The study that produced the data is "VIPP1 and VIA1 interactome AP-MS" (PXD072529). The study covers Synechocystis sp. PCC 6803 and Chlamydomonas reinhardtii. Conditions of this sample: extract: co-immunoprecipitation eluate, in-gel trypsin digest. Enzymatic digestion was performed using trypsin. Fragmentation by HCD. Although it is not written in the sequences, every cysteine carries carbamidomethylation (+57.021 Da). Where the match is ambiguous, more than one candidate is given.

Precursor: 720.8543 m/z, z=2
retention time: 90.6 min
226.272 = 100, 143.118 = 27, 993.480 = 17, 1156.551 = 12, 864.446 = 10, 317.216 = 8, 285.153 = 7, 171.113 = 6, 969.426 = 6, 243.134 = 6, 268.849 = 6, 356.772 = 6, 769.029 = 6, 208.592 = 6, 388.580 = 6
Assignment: GLNYEEW(kyn)VEGLK
Certainty: 35%
Other contenders: something else (confidence 65%)
What each peak is:
143.12 a2
993.48 y8
1156.55 y9
864.45 y7
317.22 y3
285.15 b3
171.11 b2